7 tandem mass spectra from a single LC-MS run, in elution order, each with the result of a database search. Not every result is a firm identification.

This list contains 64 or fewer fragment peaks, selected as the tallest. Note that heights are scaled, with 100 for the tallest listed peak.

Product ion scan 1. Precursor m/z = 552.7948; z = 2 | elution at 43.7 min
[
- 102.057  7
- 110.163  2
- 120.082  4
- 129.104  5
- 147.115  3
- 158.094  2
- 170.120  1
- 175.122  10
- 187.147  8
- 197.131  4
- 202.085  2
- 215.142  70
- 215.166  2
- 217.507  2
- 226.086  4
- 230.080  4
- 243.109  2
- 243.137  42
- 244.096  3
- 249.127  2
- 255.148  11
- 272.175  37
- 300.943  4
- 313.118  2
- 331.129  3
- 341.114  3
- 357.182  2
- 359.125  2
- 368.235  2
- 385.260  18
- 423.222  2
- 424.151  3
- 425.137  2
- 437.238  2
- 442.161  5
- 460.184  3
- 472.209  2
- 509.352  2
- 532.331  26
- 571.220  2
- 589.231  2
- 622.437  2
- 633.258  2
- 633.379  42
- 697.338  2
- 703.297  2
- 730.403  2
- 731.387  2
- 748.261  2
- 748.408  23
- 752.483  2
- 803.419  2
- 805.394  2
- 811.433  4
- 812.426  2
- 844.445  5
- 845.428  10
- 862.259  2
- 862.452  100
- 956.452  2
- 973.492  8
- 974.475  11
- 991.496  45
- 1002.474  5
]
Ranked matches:
#1 IENDTFLPR - firm
Mass error: +12.6 ppm | Share of listed intensity explained: 86% | Cleavages seen: 8 of 8
Peaks accounted for: 102.057: E immonium | 120.082: F immonium | 158.094: y1-NH3 | 175.122: y1 | 202.085: internal ND-CO | 215.142: a2 | 226.086: internal EN-H2O | 230.080: internal ND | 243.137: b2 | 244.096: internal EN | 249.127: internal TF | 255.148: y2-NH3 | 272.175: y2 | 313.118: internal NDT-H2O | 331.129: internal NDT | 341.114: internal END-H2O | 357.182: b3 | 359.125: internal END | 368.235: y3-NH3 | 385.260: y3 | 472.209: b4 | 532.331: y4 | 633.379: y5 | 703.297: b6-NH3 | 730.403: y6-H2O | 731.387: y6-NH3 | 748.408: y6 | 844.445: y7-H2O | 845.428: y7-NH3 | 862.452: y7 | 973.492: y8-H2O | 974.475: y8-NH3 | 991.496: y8

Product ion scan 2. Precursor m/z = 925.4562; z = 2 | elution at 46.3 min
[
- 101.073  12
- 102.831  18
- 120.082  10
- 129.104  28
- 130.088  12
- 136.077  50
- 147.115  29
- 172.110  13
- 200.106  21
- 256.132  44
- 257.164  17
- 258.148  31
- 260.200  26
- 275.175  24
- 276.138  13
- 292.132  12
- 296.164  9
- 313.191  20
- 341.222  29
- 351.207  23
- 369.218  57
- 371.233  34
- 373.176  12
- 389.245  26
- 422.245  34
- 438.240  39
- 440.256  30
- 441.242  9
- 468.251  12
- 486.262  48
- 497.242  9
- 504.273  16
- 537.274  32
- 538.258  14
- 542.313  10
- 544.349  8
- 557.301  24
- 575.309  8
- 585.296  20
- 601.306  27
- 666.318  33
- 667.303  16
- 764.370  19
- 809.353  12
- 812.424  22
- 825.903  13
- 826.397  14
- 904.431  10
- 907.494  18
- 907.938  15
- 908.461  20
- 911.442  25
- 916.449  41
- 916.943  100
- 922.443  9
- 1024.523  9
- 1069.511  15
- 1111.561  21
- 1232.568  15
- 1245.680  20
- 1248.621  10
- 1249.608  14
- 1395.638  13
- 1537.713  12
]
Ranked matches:
#1 QALSDSHSIFYYYQK - firm
Mass error: +16.0 ppm | Share of listed intensity explained: 50% | Cleavages seen: 11 of 14
Peaks accounted for: 101.073: a1 | 120.082: F immonium | 129.104: y1-H2O | 130.088: y1-NH3 | 136.077: Y immonium | 147.115: y1 | 172.110: a2 | 200.106: b2 | 257.164: y2-H2O | 258.148: y2-NH3 | 275.175: y2 | 292.132: internal YQ | 296.164: b3-NH3 | 313.191: b3 | 438.240: y3 | 497.242: b5-H2O | 601.306: y4 | 764.370: y5 | 809.353: b8-NH3 | 825.903: y13^2+ | 826.397: y13^2+ iso1 | 911.442: y6 | 916.449: p-H2O^2+ | 916.943: p-NH3^2+ | 922.443: b9-NH3 | 1024.523: y7 | 1069.511: b10-NH3 | 1111.561: y8 | 1232.568: b11-NH3 | 1248.621: y9 | 1249.608: b11 | 1395.638: b12-NH3 | 1537.713: y12

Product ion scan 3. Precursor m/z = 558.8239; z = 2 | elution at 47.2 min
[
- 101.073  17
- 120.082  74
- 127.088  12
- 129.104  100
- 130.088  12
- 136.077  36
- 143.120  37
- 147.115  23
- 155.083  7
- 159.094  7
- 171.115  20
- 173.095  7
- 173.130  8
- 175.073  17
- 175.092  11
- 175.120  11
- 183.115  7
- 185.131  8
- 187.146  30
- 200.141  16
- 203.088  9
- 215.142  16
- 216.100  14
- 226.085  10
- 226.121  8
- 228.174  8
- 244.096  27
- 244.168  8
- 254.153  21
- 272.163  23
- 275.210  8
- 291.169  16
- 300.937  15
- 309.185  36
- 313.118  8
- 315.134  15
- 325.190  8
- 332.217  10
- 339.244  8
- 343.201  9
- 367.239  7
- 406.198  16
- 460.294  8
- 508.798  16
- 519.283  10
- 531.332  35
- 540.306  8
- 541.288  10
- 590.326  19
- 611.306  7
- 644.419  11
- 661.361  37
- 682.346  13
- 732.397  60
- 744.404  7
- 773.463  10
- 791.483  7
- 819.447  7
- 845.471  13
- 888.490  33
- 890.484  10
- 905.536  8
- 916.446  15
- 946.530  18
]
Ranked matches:
#1 GITLAAAIDSGK - firm
Mass error: +13.1 ppm | Share of listed intensity explained: 38% | Cleavages seen: 9 of 11
Peaks accounted for: 129.104: y1-H2O | 130.088: y1-NH3 | 143.120: a2 | 147.115: y1 | 171.115: b2 | 244.168: a3 | 254.153: b3-H2O | 272.163: b3 | 291.169: y3 | 367.239: b4-H2O | 406.198: y4 | 519.283: y5 | 590.326: y6 | 661.361: y7 | 732.397: y8 | 946.530: y10

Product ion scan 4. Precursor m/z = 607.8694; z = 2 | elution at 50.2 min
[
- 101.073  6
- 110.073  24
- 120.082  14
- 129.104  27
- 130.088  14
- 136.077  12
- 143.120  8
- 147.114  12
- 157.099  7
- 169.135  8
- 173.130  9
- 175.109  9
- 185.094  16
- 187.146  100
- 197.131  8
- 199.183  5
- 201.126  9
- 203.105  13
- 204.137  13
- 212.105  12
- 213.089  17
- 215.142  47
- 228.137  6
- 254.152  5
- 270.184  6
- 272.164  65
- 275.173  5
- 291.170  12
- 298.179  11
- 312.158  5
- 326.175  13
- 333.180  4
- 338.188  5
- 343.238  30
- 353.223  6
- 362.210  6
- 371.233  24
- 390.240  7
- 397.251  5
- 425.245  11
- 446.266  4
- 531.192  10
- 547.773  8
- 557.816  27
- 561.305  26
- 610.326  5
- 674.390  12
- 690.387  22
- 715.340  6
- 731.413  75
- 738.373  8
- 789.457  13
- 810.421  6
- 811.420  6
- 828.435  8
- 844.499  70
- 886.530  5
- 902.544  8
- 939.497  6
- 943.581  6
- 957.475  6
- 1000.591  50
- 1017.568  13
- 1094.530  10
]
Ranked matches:
#1 TLGVIGLGNVGSK - firm
Mass error: +17.4 ppm | Share of listed intensity explained: 59% | Cleavages seen: 9 of 12
Peaks accounted for: 129.104: y1-H2O | 130.088: y1-NH3 | 147.114: y1 | 157.099: internal GV | 187.146: a2 | 197.131: b2-H2O | 215.142: b2 | 228.137: internal GLG | 254.152: b3-H2O | 270.184: internal LGV | 272.164: b3 | 291.170: y3 | 343.238: a4 | 353.223: b4-H2O | 371.233: b4 | 390.240: y4 | 561.305: y6 | 674.390: y7 | 731.413: y8 | 844.499: y9 | 1000.591: y11
Probable second peptide in the scan: VPDLVSQLSAGK [z=2] - 204.137: y2 | 275.173: y3 | 312.158: b3 | 362.210: y4 | 425.245: b4 | 690.387: y7 | 789.457: y8 | 902.544: y9 | 1017.568: y10

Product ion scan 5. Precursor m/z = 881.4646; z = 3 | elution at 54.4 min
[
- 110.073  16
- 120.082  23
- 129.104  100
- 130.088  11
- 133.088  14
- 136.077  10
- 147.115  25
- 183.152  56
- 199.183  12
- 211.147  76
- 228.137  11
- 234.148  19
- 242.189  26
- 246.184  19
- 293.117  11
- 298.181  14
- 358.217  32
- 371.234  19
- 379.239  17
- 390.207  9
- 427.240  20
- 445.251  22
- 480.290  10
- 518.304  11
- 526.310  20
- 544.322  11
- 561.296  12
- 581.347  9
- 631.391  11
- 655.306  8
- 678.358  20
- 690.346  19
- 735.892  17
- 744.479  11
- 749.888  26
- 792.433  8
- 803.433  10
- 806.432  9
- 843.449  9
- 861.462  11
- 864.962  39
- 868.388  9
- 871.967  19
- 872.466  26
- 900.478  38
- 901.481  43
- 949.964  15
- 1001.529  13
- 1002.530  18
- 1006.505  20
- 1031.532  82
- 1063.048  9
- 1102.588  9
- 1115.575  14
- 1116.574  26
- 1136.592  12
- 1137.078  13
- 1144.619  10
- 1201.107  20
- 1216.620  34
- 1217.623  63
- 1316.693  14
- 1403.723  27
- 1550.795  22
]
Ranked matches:
#1 LKEFLLSTAEDNHIPYQYFVSK - good
Mass error: +11.0 ppm | Share of listed intensity explained: 36% | Cleavages seen: 10 of 21
Peaks accounted for: 110.073: H immonium | 120.082: F immonium | 129.104: y1-H2O | 130.088: y1-NH3 | 136.077: Y immonium | 147.115: y1 | 234.148: y2 | 242.189: b2 | 371.234: b3 | 390.207: internal EFL | 480.290: y4 | 518.304: b4 | 631.391: b5 | 744.479: b6 | 749.888: b13^2+ | 806.432: b14^2+ | 949.964: y16^2+ | 1006.505: y17^2+ | 1031.532: y8 | 1063.048: y18^2+ | 1136.592: y19^2+ | 1144.619: y9 | 1201.107: y20^2+

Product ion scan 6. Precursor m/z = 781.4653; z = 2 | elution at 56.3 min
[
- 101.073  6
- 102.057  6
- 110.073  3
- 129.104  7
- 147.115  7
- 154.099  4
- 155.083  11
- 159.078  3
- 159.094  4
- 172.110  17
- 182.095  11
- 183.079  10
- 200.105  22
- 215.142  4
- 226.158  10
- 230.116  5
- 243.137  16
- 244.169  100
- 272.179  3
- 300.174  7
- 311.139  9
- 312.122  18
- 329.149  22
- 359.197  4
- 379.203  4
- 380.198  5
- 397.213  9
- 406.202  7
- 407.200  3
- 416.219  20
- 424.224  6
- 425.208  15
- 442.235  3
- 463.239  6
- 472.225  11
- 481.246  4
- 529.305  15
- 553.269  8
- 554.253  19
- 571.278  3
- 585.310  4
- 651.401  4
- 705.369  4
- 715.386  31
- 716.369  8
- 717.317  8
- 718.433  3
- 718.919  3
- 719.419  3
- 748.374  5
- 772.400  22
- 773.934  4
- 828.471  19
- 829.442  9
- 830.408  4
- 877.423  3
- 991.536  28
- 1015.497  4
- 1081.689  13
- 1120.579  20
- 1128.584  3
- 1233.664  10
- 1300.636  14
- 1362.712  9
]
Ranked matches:
#1 ELHTPILALAQLSR - tentative
Peaks accounted for: 102.057: a1 | 110.073: H immonium | 215.142: a2 | 243.137: b2 | 380.198: b3 | 463.239: b4-H2O | 481.246: b4 | 1081.689: y10

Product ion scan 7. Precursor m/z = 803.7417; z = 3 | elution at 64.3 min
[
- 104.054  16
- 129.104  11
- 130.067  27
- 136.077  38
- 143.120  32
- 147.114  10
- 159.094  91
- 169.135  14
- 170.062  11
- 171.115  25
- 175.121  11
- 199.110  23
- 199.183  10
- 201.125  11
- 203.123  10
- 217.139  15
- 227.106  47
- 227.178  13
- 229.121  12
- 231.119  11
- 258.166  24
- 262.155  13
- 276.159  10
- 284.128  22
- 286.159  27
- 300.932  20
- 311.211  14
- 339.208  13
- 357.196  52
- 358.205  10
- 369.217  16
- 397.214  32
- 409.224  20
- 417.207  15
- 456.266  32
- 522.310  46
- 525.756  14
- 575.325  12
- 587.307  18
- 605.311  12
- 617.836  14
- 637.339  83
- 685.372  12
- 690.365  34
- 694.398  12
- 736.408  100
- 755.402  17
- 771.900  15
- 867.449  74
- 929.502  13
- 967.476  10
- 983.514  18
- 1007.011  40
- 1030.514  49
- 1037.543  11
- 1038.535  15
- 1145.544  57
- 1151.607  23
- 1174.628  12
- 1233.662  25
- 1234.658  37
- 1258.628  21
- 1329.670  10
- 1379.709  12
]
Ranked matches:
#1 LGPEPTEKDLALDYMVDIFSR - good
Mass error: +4.1 ppm | Share of listed intensity explained: 57% | Cleavages seen: 14 of 20
Peaks accounted for: 104.054: M immonium | 136.077: Y immonium | 143.120: a2 | 171.115: b2 | 175.121: y1 | 199.110: internal PT | 201.125: internal DL-CO | 203.123: internal MV-CO | 227.106: internal PE | 229.121: internal DL | 231.119: internal MV | 262.155: y2 | 284.128: internal GPE | 369.217: a4 | 397.214: b4 | 409.224: y3 | 522.310: y4 | 637.339: y5 | 690.365: b13^2+ | 736.408: y6 | 771.900: b14^2+ | 867.449: y7 | 967.476: b9 | 1007.011: y17^2+ | 1030.514: y8 | 1145.544: y9 | 1151.607: b11 | 1258.628: y10 | 1329.670: y11

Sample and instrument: Recorded for this sample: material: bacterial cells; medium: meat simulation medium; time: exponential growth phase. Proteins were digested with trypsin. MS/MS on Q Exactive HF-X, fragmentation by HCD.